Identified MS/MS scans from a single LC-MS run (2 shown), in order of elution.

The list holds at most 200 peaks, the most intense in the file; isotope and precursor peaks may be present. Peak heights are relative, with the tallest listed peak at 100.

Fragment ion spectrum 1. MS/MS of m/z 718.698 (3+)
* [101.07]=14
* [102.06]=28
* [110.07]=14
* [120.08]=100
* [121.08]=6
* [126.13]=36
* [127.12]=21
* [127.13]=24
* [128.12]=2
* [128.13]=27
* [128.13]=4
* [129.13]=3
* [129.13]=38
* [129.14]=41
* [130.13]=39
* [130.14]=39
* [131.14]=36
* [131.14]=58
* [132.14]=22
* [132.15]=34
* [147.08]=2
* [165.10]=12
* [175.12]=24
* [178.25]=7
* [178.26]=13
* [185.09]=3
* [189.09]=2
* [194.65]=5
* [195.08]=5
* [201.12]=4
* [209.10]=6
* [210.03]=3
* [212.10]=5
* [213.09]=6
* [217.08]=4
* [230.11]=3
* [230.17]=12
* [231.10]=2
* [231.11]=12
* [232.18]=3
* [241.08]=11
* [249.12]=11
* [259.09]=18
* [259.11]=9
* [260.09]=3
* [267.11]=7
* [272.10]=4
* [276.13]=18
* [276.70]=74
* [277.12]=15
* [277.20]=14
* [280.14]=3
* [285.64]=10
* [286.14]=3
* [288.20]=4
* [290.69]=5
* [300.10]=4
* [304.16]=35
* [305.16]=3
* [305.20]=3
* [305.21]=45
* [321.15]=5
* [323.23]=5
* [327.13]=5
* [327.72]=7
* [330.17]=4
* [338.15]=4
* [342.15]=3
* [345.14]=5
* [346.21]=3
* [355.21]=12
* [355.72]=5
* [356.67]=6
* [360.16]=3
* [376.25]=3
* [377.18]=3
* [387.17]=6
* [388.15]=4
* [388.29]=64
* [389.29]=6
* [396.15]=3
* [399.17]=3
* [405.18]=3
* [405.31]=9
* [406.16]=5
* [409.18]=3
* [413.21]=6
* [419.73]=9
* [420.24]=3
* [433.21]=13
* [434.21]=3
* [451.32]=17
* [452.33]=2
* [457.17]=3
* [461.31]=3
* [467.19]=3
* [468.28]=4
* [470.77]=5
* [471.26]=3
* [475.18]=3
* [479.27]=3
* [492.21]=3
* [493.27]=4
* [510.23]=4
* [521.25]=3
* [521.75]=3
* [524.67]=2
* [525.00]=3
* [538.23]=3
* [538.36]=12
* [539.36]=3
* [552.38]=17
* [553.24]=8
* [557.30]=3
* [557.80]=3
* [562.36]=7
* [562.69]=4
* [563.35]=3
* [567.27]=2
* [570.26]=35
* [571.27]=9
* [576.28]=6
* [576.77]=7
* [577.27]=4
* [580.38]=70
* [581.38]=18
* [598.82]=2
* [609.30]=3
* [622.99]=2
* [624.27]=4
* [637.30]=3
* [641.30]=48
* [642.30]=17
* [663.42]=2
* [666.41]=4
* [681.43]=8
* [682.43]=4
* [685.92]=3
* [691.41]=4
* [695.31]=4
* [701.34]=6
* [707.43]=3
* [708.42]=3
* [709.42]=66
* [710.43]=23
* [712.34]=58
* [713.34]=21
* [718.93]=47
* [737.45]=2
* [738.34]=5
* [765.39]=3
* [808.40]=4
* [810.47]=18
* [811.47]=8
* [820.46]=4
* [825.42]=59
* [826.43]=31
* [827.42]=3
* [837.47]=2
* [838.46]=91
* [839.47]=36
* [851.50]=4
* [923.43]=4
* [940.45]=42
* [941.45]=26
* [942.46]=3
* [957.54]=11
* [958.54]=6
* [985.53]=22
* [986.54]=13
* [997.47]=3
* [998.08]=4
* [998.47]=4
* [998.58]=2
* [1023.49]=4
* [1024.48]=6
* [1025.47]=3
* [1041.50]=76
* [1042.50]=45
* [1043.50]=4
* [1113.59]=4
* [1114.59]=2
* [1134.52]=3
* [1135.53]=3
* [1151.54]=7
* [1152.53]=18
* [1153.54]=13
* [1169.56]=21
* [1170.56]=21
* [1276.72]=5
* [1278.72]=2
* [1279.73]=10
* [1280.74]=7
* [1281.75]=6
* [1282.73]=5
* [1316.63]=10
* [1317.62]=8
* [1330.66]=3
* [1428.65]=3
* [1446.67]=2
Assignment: K[TMTpro]FEEFQTDLAAHEER
Confidence: near certain, 99%
Lower-ranked matches: none in contention
PTMs: a TMTpro tag on K1 | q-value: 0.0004 | Source protein: Spectrin alpha chain, non-erythrocytic 1 (Sptan1, P16546) | Measured neutral mass: 2153.072 Da | Stretches of unproven order: K1-F2
Fragment annotation:
- 120.08: imm F
- 838.46: b4
- 1041.50: y9
- 580.38: b2
- 709.42: b3
- 825.42: y7
- 131.14: tag reporter
- 712.34: y6
- 641.30: y5
- 1042.50: y9 iso1
- 305.21: intact tag
- 940.45: y8
- 129.14: tag reporter
- 130.13: tag reporter
- 130.14: tag reporter
- 129.13: tag reporter
- 126.13: tag reporter
- 131.14: tag reporter
- 839.47: b4 iso1
- 304.16: y2
- 570.26: y4
- 132.15: tag reporter
- 826.43: y7 iso1
- 102.06: imm E
- 128.13: tag reporter
- 941.45: y8 iso1
- 127.13: tag reporter
- 175.12: y1
- 710.43: b3 iso1
- 132.14: tag reporter
- 985.53: b5
- 127.12: tag reporter
- 1170.56: y10 iso1
- 1169.56: y10
- 713.34: y6 iso1
- 581.38: b2 iso1
- 1152.53: y10-NH3
- 810.47: a4
- 259.09: internal-EE
- 276.13: internal-FQ
- 552.38: a2
- 642.30: y5 iso1
- 277.12: y4-NH3^2
- 110.07: imm H
- 101.07: imm Q
- 433.21: y3
- 986.54: b5 iso1
- 1153.54: y10-NH3 iso1
- 355.21: b3^2
- 957.54: a5
- 241.08: internal-EE-H2O
- 1316.63: y11
- 285.64: y4^2
- 571.27: y4 iso1
- 405.31: a1
- 419.73: b4^2
- 1317.62: y11 iso1
- 553.24: y4-NH3
- 681.43: a3
- 811.47: a4 iso1
- 1151.54: y10-H2O
- 267.11: internal-HE
- 576.77: y10-NH3^2
- 1024.48: y9-NH3
- 356.67: y6^2
- 387.17: internal-EFQ-H2O
- 209.10: internal-AH
- 958.54: a5 iso1
- 576.28: y10-H2O^2
- 121.08: imm F iso1
- 413.21: y7^2
- 212.10: internal-QT-H2O
- 290.69: b2^2
- 345.14: internal-QTD
- 406.16: internal-FEE
- 355.72: b3^2 iso1
- 327.13: internal-QTD-H2O
- 321.15: y5^2
- 820.46: b4-H2O
- 1043.50: y9 iso2
- 923.43: y8-NH3
- 1023.49: y9-H2O
- 624.27: y5-NH3
- 577.27: y10-NH3^2 iso1
- 330.17: internal-TDL
- 1113.59: b6
- 493.27: b5^2
- 691.41: b3-H2O
- 217.08: internal-TD
- 808.40: y7-NH3
- 695.31: y6-NH3
- 388.15: internal-FEE-H2O
- 682.43: a3 iso1
- 128.13: tag reporter
- 338.15: internal-AHE
- 409.18: internal-AAHE
- 405.18: internal-EFQ
- 521.75: y9^2 iso1
- 467.19: internal-AHEE
- 286.14: y4^2 iso1
- 305.16: y2 iso1
- 1428.65: y12-NH3
- 1025.47: y9-NH3 iso1
- 420.24: b4^2 iso1
- 396.15: internal-HEE
- 557.30: b6^2
- 260.09: internal-EE iso1
- 563.35: b2-NH3
- 557.80: b6^2 iso1
- 230.11: internal-QT
- 521.25: y9^2
- 280.14: internal-AAH
- 434.21: y3 iso1
- 346.21: b3-H2O^2
- 942.46: y8 iso2
- 492.21: internal-FQTD
- 129.13: tag reporter
- 377.18: internal-FQT
- 598.82: b7-H2O^2
- 189.09: internal-TD-CO
- 1114.59: b6 iso1
- 231.10: internal-EE-CO
- 128.12: tag reporter

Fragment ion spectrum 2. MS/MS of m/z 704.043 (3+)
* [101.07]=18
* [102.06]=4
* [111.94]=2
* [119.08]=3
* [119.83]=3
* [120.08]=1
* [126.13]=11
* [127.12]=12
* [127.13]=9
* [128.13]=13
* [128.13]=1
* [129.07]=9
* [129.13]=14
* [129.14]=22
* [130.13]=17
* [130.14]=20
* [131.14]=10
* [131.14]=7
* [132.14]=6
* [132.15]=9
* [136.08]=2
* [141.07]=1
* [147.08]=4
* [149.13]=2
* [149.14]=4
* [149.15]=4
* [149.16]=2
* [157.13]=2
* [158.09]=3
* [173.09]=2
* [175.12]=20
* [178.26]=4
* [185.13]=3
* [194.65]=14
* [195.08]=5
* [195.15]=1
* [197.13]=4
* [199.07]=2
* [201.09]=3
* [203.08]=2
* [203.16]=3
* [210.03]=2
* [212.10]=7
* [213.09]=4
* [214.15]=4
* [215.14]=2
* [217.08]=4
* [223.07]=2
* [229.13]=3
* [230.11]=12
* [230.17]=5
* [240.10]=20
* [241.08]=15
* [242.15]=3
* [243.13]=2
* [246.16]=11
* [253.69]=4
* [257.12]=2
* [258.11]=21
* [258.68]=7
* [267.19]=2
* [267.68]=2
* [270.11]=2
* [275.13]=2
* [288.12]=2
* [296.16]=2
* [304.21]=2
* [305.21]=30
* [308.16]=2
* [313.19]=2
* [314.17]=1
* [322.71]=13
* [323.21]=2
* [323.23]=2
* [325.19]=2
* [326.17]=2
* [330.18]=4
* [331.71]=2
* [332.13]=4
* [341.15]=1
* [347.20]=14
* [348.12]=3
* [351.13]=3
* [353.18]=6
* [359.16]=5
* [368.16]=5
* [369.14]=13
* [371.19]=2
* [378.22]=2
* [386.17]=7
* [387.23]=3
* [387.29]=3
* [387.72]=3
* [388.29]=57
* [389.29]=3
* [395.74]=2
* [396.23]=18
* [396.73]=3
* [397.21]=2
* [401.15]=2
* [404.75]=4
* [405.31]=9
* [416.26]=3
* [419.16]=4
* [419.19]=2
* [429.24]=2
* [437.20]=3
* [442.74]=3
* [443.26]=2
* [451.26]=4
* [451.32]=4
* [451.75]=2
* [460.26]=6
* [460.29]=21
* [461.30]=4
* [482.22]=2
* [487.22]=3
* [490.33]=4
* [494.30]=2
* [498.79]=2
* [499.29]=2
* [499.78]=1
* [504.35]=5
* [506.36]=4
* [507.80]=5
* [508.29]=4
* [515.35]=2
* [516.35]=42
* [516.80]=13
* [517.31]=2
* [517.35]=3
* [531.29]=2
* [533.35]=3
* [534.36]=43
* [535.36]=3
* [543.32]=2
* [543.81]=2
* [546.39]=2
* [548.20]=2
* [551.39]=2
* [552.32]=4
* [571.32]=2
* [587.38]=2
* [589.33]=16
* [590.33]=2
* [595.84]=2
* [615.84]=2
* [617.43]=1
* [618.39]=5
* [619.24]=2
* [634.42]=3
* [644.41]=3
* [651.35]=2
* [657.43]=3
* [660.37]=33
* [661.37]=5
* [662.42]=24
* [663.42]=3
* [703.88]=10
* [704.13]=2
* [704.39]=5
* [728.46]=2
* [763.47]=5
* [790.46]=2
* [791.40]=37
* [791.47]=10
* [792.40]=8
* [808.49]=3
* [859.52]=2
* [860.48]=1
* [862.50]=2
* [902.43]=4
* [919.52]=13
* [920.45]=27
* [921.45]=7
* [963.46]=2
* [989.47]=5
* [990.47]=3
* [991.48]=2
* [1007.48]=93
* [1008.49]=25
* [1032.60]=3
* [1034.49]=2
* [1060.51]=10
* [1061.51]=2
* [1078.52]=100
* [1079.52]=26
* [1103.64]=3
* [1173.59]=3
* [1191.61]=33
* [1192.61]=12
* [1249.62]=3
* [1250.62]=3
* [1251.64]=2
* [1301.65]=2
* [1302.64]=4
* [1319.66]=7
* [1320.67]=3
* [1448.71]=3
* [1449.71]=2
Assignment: K[TMTpro]TQEQLASEMAELTAR
Confidence: near certain, 98%
Lower-ranked matches: none in contention
PTMs: a TMTpro tag on K1 | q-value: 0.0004 | Source protein: Moesin (Msn, P26041) | Measured neutral mass: 2109.107 Da | Stretches of unproven order: K1-T2, E9-M10
Fragment annotation:
- 1078.52: y10
- 1007.48: y9
- 534.36: b2
- 516.35: b2-H2O
- 660.37: y6
- 1191.61: y11
- 305.21: intact tag
- 920.45: y8
- 1079.52: y10 iso1
- 1008.49: y9 iso1
- 662.42: b3
- 129.14: tag reporter
- 460.29: y4
- 258.11: internal-QE
- 240.10: internal-QE-H2O
- 130.14: tag reporter
- 175.12: y1
- 396.23: b4^2
- 101.07: imm Q
- 130.13: tag reporter
- 589.33: y5
- 129.13: tag reporter
- 347.20: y3
- 516.80: b6^2
- 919.52: b5
- 128.13: tag reporter
- 322.71: b3-H2O^2
- 1192.61: y11 iso1
- 127.12: tag reporter
- 230.11: internal-TQ
- 126.13: tag reporter
- 246.16: y2
- 131.14: tag reporter
- 1060.51: y10-H2O
- 132.15: tag reporter
- 405.31: a1
- 127.13: tag reporter
- 1319.66: y12
- 921.45: y8 iso1
- 131.14: tag reporter
- 212.10: internal-TQ-H2O
- 386.17: internal-QEQ
- 258.68: b2-H2O^2
- 132.14: tag reporter
- 353.18: internal-EQL-H2O
- 460.26: b5^2
- 507.80: b6-H2O^2
- 368.16: internal-QEQ-H2O
- 989.47: y9-H2O
- 359.16: internal-TQE
- 661.37: y6 iso1
- 197.13: internal-LT-H2O
- 102.06: imm E
- 332.13: internal-EMA
- 214.15: internal-QL-CO
- 217.08: internal-SE
- 1302.64: y12-NH3
- 419.16: internal-ASEM
- 451.26: b5-H2O^2
- 508.29: b6-NH3^2
- 552.32: b7^2
- 506.36: a2
- 330.18: y3-NH3
- 644.41: b3-H2O
- 663.42: b3 iso1
- 158.09: y1-NH3
- 535.36: b2 iso1
- 517.35: b2-H2O iso1
- 1103.64: b7
- 396.73: b4^2 iso1
- 1032.60: b6
- 201.09: internal-AE
- 387.23: b4-H2O^2
- 387.72: b4-NH3^2
- 1448.71: y13
- 634.42: a3
- 990.47: y9-H2O iso1
- 229.13: y2-NH3
- 1320.67: y12 iso1
- 242.15: internal-QL
- 185.13: internal-LA
- 487.22: internal-TQEQ
- 348.12: internal-SEM
- 1173.59: y11-H2O
- 590.33: y5 iso1
- 270.11: internal-ASE-H2O
- 1061.51: y10-H2O iso1
- 543.32: b7-H2O^2
- 313.19: internal-QLA
- 203.08: internal-MA
- 199.07: internal-SE-H2O
- 517.31: b6^2 iso1
- 288.12: internal-ASE
- 543.81: b7-NH3^2
- 173.09: internal-TA
- 1301.65: y12-H2O
- 331.71: b3^2
- 571.32: y5-H2O
- 323.21: b3-H2O^2 iso1
- 371.19: internal-EQL
- 243.13: internal-EL
- 651.35: b9-H2O^2
- 215.14: internal-LT
- 443.26: y4-NH3
- 451.75: b5-NH3^2
- 267.68: b2^2
- 157.13: internal-LA-CO
- 1449.71: y13 iso1
- 296.16: internal-AEL-H2O
- 595.84: b8^2
- 341.15: internal-TQE-H2O
- 314.17: internal-AEL
- 128.13: tag reporter

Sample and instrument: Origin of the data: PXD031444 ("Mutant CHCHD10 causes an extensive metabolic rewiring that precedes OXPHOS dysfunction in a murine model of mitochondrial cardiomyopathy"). Origin (species): Mus musculus. Experimental condition: material: heart. Enzyme used for proteolysis: trypsin. Fragmentation: HCD; instrument: Orbitrap Fusion Lumos.